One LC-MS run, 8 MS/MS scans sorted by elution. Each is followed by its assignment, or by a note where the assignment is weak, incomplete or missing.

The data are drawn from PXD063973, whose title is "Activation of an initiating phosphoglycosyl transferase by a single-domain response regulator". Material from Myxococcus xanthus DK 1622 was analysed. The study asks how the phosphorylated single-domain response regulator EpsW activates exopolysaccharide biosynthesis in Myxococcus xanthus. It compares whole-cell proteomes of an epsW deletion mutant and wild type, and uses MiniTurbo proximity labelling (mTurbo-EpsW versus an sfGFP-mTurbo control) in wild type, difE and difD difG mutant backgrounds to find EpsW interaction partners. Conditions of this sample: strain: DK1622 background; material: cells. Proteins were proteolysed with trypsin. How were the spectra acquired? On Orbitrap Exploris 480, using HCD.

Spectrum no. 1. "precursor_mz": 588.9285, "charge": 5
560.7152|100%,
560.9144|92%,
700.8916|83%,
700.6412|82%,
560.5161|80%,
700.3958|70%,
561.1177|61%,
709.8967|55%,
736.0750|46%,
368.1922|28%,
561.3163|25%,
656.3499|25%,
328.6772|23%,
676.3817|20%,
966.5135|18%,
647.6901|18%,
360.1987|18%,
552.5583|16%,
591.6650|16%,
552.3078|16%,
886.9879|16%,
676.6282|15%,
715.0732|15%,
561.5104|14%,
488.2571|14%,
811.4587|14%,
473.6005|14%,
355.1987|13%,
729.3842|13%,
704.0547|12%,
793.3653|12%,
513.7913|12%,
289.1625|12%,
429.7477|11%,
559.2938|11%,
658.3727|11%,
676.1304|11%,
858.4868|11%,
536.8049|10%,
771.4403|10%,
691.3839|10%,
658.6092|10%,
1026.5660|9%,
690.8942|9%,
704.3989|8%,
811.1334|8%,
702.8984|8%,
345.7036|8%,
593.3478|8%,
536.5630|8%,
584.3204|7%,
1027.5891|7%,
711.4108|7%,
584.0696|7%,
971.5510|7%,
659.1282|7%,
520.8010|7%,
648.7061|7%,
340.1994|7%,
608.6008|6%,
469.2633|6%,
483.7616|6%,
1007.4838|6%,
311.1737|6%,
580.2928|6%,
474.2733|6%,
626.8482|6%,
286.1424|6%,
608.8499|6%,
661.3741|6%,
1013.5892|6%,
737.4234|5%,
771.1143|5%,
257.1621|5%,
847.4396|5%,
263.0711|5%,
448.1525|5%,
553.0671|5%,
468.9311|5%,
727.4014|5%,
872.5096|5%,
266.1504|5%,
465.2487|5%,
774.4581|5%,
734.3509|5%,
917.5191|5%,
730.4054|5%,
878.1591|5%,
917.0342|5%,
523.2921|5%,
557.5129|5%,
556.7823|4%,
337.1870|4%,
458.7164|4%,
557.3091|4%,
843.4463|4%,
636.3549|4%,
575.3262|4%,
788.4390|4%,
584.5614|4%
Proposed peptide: PAAQPKPPAPAPEKPAAAKPAAAPAQAGGRR (confidence 30%)
Fragment ions: 337.1870 = b7-NH3++, 340.1994 = a4+, 345.7036 = b7++, 368.1922 = b4+, 429.7477 = b9++, 465.2487 = b5+, 469.2633 = b10-H2O++, 513.7913 = b11++, 575.3262 = b6-H2O+, 593.3478 = b6+, 626.8482 = b13++, 661.3741 = y14++, 690.8942 = b14++, 730.4054 = b15-H2O++, 858.4868 = b9+, 1026.5660 = b11+

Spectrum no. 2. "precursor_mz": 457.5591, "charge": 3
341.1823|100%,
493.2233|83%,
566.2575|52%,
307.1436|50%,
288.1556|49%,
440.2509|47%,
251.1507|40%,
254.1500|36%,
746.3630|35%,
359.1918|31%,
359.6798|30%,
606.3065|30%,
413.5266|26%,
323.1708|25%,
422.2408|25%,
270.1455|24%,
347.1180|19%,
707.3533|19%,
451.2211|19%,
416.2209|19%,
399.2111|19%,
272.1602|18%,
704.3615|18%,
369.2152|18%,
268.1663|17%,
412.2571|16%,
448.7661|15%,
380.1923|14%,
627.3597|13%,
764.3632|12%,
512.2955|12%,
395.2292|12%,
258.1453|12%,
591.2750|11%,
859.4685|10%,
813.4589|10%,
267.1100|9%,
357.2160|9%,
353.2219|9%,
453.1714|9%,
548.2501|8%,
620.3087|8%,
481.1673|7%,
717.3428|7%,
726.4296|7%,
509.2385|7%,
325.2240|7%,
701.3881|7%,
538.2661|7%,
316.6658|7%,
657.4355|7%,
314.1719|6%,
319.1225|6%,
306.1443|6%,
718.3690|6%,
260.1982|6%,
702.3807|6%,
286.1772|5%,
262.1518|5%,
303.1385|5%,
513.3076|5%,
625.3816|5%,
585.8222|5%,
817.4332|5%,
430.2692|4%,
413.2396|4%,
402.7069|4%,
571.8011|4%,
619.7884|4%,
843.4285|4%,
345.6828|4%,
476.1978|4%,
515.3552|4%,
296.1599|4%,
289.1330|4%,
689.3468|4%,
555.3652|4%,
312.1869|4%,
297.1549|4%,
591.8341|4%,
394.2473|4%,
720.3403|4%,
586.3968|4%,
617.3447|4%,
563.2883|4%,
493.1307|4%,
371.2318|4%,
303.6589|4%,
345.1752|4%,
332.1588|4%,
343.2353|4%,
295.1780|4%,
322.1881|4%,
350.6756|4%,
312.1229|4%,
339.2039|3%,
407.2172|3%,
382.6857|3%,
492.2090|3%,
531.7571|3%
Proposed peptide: LHEEGPTIWC[Carbamidomethyl]K isolated at M+1 (confidence 99%)
Elemental formula: C61H92N16O18S | Share of listed intensity explained: 31% | Bonds covered: 8 of 10 | Source protein: Cysteine synthase (MXAN_0992, Q1DDM0) | Protein positions: 28-38 | Order not fixed by the main ion series: L1-H2, C10-K11
Fragment ions: 251.1507 = b2+, 289.1330 = y2-H2O+, 303.6589 = y4++, 307.1436 = y2+, 332.1588 = b6++, 345.1752 = y5-H2O++, 369.2152 = int(GPTI), 380.1923 = b3+, 382.6857 = b7++, 402.7069 = y6++, 451.2211 = parent-H2O+++, 453.1714 = int(HEEG), 476.1978 = y3-NH3+, 493.2233 = y3+, 509.2385 = b4+, 538.2661 = a5+, 548.2501 = b5-H2O+, 566.2575 = b5+, 606.3065 = y4+, 619.7884 = y10-H2O++, 689.3468 = y5-H2O+, 707.3533 = y5+, 764.3632 = b7+, 843.4285 = y7-H2O+

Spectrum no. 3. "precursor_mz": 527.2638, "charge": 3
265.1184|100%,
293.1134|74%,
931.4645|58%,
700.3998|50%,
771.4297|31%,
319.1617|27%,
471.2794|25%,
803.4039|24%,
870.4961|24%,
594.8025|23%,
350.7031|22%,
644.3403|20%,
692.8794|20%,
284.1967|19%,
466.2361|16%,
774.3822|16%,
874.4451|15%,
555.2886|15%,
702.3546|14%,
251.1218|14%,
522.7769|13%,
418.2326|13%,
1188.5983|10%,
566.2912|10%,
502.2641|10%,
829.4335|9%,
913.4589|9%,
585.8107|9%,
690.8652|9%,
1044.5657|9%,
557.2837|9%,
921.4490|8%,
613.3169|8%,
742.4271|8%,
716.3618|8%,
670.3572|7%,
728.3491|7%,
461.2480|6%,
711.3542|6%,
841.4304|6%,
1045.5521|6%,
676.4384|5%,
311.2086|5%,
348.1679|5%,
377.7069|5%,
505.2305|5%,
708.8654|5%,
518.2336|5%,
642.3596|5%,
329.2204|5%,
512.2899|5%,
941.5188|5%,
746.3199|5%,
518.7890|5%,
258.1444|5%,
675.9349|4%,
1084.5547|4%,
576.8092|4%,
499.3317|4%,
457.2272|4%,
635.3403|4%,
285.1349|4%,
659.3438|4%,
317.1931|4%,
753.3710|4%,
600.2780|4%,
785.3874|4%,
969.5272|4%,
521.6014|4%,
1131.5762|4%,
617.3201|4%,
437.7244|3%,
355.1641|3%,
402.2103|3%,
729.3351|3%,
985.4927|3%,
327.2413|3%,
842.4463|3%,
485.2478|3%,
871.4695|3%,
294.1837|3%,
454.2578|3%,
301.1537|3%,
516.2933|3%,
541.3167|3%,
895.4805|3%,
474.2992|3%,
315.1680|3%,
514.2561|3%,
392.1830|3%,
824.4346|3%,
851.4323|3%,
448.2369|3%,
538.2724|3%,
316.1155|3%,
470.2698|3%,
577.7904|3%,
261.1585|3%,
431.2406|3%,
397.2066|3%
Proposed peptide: YEVGSLGATFHVN[Deamidated]GK (confidence 95%)
Elemental formula: C71H106N18O23 | Precursor error: +1.1 ppm | Share of listed intensity explained: 51% | Bonds covered: 12 of 14 | Source protein: Sigma-54 dependent transcriptional regulator, Fis family (MXAN_4020, Q1D574) | Protein positions: 54-68 | Order not fixed by the main ion series: N13-K15
Fragment ions: 258.1444 = int(GSL), 265.1184 = a2+, 285.1349 = int(FH), 293.1134 = b2+, 301.1537 = y3-H2O+, 315.1680 = int(GSLG), 319.1617 = y3+, 392.1830 = b3+, 402.2103 = y7++, 418.2326 = y4+, 437.7244 = y8++, 457.2272 = y9-H2O++, 466.2361 = y9++, 485.2478 = int(TFHV), 514.2561 = y10-NH3++, 518.2336 = b5-H2O+, 522.7769 = y10++, 555.2886 = y5+, 557.2837 = y11-H2O++, 566.2912 = y11++, 594.8025 = y12++, 635.3403 = y13-H2O++, 644.3403 = y13++, 702.3546 = y6+, 708.8654 = y14++, 785.3874 = y7-H2O+, 803.4039 = y7+, 874.4451 = y8+, 913.4589 = y9-H2O+, 931.4645 = y9+, 1044.5657 = y10+, 1131.5762 = y11+, 1188.5983 = y12+

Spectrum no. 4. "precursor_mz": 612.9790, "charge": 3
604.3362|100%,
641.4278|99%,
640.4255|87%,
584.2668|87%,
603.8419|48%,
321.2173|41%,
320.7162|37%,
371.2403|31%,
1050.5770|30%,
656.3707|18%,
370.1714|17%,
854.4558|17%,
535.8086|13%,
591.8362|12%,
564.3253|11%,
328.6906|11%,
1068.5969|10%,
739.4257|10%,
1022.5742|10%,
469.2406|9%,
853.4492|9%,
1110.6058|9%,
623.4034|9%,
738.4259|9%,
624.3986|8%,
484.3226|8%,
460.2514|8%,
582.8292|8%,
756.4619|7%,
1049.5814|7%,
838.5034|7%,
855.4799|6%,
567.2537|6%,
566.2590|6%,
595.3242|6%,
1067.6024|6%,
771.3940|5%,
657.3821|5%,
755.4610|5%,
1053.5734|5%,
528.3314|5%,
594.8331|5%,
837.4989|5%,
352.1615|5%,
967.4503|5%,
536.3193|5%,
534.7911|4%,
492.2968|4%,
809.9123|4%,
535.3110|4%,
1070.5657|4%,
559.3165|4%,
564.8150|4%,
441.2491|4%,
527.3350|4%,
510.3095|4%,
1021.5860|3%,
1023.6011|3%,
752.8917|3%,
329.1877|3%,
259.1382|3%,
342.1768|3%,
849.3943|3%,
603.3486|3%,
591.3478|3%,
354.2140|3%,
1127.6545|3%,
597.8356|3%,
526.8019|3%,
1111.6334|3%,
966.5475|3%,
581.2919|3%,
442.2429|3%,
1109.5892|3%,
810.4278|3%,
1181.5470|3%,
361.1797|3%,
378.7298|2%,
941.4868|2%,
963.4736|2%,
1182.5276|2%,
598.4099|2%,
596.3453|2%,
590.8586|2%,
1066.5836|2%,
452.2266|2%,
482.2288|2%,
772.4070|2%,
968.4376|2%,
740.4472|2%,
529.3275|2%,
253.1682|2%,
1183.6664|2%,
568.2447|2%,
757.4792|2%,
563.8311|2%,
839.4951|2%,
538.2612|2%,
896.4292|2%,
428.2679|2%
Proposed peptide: AFNPSHLEAVDPVVEGR (confidence 75%)
Fragment ions: 328.6906 = y6++, 361.1797 = y3+, 442.2429 = y4-H2O+, 460.2514 = y4+, 559.3165 = y5+, 656.3707 = y6+, 752.8917 = y14++, 771.3940 = y7+, 809.9123 = y15++, 853.4492 = y8-NH3+, 896.4292 = b8+, 941.4868 = y9+, 967.4503 = b9+, 1070.5657 = y10+, 1181.5470 = b11+

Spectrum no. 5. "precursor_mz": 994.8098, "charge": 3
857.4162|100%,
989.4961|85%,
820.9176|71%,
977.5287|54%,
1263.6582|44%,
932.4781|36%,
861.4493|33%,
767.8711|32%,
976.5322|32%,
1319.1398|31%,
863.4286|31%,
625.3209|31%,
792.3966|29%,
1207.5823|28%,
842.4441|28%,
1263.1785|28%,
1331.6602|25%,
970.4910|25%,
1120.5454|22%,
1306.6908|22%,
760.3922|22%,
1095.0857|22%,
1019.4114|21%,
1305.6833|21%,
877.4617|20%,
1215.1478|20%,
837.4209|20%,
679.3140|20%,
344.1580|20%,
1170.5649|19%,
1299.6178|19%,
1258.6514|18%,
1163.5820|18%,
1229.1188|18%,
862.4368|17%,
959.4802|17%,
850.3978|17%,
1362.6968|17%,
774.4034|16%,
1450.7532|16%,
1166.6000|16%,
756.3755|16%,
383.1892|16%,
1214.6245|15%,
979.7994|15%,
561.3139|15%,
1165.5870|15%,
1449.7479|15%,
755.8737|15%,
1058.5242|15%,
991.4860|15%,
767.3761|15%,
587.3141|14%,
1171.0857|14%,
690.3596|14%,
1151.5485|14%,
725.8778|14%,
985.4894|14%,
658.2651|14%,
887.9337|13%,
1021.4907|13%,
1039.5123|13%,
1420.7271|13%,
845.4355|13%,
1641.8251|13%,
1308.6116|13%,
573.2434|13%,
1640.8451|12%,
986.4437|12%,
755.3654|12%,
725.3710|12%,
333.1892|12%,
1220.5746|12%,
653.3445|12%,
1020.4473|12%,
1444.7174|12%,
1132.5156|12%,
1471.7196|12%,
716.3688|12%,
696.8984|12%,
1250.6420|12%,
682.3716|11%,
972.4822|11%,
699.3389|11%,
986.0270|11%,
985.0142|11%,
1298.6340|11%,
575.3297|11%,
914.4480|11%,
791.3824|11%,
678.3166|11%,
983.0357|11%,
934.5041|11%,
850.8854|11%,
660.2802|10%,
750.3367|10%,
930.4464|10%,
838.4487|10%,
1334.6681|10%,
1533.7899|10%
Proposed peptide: ASANPEAMERLPEIYTSMGATAENIASR isolated at M+2 (confidence 90%)
Elemental formula: C124H202N36O45S2 | Share of listed intensity explained: 25% | Bonds covered: 12 of 27 | Source protein: acetyl-CoA C-acyltransferase (MXAN_5135, Q1D234) | Protein positions: 141-168 | Order not fixed by the main ion series: A1-N4, P5-L11, E13-I14, A22-I25, A26-R28
Fragment ions: 333.1892 = y3+, 344.1580 = b4+, 755.3654 = b14++, 755.8737 = b14++ 13C, 756.3755 = b14++ 13C2, 760.3922 = y7+, 857.4162 = y16++, 861.4493 = y8+, 932.4781 = y9+, 972.4822 = y10-NH3+, 989.4961 = y10+, 1120.5454 = y11+, 1170.5649 = b11+, 1207.5823 = y12+, 1308.6116 = y13+, 1319.1398 = y24++

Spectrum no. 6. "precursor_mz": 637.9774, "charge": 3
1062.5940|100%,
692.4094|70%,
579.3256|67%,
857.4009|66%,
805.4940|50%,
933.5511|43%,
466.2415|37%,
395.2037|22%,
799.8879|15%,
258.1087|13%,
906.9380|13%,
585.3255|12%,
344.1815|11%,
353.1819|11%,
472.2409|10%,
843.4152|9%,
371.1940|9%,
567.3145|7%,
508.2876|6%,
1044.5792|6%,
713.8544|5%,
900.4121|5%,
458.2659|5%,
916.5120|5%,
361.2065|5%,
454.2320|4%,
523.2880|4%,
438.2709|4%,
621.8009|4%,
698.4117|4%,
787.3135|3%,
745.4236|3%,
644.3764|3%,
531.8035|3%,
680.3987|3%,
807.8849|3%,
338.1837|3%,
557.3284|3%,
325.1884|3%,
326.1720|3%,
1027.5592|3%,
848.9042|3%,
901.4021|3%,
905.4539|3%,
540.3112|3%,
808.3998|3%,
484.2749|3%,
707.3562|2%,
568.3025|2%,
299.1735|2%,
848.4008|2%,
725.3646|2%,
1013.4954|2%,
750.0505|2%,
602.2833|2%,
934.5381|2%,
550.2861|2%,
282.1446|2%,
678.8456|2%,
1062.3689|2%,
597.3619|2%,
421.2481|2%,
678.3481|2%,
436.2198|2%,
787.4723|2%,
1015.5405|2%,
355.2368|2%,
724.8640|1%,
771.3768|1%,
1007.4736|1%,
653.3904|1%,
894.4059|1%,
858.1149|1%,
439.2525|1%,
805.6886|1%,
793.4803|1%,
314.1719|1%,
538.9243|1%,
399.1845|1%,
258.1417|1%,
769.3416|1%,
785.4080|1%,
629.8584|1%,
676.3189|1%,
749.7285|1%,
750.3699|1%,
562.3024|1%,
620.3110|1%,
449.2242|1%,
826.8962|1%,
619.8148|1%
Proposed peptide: unknown

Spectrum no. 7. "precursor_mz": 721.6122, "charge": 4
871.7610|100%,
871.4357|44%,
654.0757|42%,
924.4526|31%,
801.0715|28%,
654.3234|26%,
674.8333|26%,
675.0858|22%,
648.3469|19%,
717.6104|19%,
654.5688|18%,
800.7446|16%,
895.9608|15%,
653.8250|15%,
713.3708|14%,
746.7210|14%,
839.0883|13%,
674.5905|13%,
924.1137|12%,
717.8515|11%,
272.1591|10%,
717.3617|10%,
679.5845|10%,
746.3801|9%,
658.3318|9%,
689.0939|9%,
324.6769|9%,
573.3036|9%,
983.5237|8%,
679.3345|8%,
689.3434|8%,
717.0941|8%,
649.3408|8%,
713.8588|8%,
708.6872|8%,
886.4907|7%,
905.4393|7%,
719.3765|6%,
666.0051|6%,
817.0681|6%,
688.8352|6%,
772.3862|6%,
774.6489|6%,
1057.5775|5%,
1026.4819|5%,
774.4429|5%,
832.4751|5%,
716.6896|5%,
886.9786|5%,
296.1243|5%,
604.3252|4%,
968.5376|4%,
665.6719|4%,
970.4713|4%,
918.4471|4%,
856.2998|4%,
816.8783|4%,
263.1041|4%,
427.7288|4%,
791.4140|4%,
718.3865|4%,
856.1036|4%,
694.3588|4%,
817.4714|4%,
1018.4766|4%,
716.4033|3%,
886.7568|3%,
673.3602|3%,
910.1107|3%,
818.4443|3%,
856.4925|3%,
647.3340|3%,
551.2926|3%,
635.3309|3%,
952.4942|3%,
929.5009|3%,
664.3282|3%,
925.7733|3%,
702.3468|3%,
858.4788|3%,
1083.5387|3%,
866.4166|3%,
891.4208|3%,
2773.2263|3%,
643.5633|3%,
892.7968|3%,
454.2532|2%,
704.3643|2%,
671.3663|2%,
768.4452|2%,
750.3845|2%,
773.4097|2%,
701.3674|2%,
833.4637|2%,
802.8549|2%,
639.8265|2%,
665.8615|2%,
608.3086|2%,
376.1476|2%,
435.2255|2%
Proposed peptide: LGTPDYLEATRPEFPVGADLAPTGFAR and a sodium ion in place of a proton (+21.982 Da), position not fixed by the fragments (confidence 90%)
Source protein: Molybdopterin oxidoreductase, iron-sulfur binding subunit (MXAN_6079, Q1CZF9) | Protein positions: 63-89
Fragment ions: 272.1591 = b3+, 324.6769 = y6++, 376.1476 = int(PDY), 551.2926 = y5+, 608.3086 = y17+++, 647.3340 = y13++, 648.3469 = y6+, 653.8250 = y24++++, 654.0757 = y24++++ 13C, 654.3234 = y24++++ 13C2, 654.5688 = y24++++ 13C3, 665.6719 = y19+++, 666.0051 = y19+++ 13C, 701.3674 = y7-H2O+, 702.3468 = y7-NH3+, 708.6872 = y20+++, 713.8588 = b13-NH3++, 717.3617 = parent-NH3++++, 717.6104 = parent-NH3++++ 13C, 719.3765 = y7+, 746.3801 = y21+++, 746.7210 = y21+++ 13C, 800.7446 = y22+++, 832.4751 = y8+, 839.0883 = y23+++, 871.4357 = y24+++, 924.1137 = y26+++, 924.4526 = y26+++ 13C, 1026.4819 = b19++

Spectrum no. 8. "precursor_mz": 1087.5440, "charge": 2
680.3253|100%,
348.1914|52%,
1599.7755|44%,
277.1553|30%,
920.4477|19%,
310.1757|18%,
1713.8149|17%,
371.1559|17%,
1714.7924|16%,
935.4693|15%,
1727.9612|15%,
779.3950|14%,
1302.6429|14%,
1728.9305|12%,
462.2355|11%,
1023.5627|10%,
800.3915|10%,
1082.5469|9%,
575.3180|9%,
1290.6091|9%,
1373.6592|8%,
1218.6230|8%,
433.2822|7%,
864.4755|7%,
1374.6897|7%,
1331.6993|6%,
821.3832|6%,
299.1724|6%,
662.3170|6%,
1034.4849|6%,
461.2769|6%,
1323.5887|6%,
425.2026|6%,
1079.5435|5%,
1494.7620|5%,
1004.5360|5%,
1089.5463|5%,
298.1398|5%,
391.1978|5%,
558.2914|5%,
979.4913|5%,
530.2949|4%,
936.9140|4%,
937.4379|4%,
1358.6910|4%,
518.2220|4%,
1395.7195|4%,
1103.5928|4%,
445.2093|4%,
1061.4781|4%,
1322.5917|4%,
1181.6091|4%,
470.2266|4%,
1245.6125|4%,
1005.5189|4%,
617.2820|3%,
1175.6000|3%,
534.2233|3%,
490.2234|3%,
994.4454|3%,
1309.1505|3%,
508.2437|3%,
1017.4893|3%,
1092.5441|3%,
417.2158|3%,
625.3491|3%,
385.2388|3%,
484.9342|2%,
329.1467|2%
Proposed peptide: LYAINPEAGYFGVVPGTN[Deamidated]YK (confidence 99%)
Elemental formula: C103H148N22O30 | Precursor error: +0.1 ppm | Share of listed intensity explained: 63% | Bonds covered: 12 of 19 | Source protein: Phosphoenolpyruvate carboxykinase [GTP] (pckG, Q1DCV2) | Protein positions: 300-319 | Order not fixed by the main ion series: L1-Y2, P6-E7, F11-V13, P15-T17, Y19-K20
Fragment ions: 277.1553 = b2+, 298.1398 = int(PEA), 299.1724 = int(AIN), 310.1757 = y2+, 348.1914 = b3+, 371.1559 = int(PGTN[Deamidated]), 425.2026 = y3+, 433.2822 = a4+, 461.2769 = b4+, 462.2355 = int(YAIN), 508.2437 = y4-H2O+, 518.2220 = int(PEAGY), 534.2233 = int(PGTN[Deamidated]Y), 558.2914 = b5-NH3+, 575.3180 = b5+, 662.3170 = y6-H2O+, 680.3253 = y6+, 779.3950 = y7+, 800.3915 = y15++, 1082.5469 = y10+, 1092.5441 = b10+, 1245.6125 = y11+, 1302.6429 = y12+, 1373.6592 = y13+, 1494.7620 = b14+, 1599.7755 = y15+, 1713.8149 = y16+